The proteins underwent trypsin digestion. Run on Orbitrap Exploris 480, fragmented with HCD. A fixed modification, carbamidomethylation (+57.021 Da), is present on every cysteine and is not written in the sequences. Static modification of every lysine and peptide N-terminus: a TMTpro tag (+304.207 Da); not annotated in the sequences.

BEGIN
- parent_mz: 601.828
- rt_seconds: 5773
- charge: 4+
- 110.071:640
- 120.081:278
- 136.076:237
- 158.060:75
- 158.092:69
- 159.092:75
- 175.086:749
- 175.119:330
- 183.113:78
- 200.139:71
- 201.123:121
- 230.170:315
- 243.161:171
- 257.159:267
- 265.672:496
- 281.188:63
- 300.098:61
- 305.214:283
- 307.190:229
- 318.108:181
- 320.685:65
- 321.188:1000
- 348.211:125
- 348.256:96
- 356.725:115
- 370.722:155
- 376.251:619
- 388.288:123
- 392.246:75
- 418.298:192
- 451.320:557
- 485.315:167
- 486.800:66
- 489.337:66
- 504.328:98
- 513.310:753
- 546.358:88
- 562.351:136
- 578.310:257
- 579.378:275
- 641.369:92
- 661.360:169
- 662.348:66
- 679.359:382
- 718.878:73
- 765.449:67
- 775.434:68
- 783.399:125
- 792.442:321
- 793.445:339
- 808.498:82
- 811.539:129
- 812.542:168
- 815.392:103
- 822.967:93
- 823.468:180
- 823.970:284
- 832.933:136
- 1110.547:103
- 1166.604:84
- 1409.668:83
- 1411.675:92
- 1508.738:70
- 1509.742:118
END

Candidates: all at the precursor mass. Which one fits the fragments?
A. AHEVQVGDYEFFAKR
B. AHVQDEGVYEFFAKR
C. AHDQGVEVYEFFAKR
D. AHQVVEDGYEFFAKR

The answer is D, AHQVVEDGYEFFAKR. Matching b and y ions: 6 for A, 8 for B, 5 for C and 12 for D.

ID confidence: high, 99%
Explained peaks: 321.188 b(3)²⁺, 513.310 b(2), 110.071 immonium H, 376.251 b(1), 175.119 y(1), 305.214 whole tag, 120.081 immonium F, 257.159 b(2)²⁺, 136.076 immonium Y, 661.360 y(8)²⁺, 485.315 a(2), 370.722 b(4)²⁺, 832.933 y(11)²⁺, 783.399 y(10)²⁺, 348.256 a(1), 641.369 b(3), 808.498 y(4)-NH3, 718.878 y(9)²⁺, 158.092 y(1)-NH3, 486.800 y(5)²⁺